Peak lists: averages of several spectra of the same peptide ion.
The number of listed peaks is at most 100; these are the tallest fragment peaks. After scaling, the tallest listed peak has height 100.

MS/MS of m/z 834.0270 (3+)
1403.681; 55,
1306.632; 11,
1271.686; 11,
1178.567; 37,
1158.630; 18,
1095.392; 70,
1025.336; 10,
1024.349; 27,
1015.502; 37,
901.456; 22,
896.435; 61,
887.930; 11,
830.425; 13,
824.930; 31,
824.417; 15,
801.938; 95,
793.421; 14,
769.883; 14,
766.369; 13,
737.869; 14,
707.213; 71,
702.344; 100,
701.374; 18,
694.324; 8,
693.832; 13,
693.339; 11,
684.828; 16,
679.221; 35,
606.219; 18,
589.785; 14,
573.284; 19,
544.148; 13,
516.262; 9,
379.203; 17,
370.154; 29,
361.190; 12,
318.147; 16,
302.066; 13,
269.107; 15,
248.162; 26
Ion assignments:
- y2, 248.162
- y3, 379.203
- y4, 516.262
- y5, 573.284
- y6, 701.374
- y7, 830.425
- y8, 901.456
- y9, 1015.502
- y10, 1178.567
- y10++, 589.785
- y11, 1306.632
- y12, 1403.681
- y12++, 702.344
- y13++, 737.869
- y14++, 766.369
- y16++, 896.435
- b5, 606.219
- y3-H2O, 361.190
- y12-H2O++, 693.339
- y12-NH3++, 693.832
- internal-HM, 269.107
- internal-PYG, 318.147
- internal-HMT, 370.154
- y12-NH3++ isotope, 694.324
Ranking:
  YCHMACPYGAPQYNAEKGHMTK (prob. 0.99)
Mods: none
Monoisotopic mass: 2499.0592 Da
Cleavages seen: 15 of 21
Protein: Probable anaerobic dimethyl sulfoxide reductase chain YnfG (ynfG, P0AAJ1)

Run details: Biological source: Escherichia coli. Fragmentation method: HCD.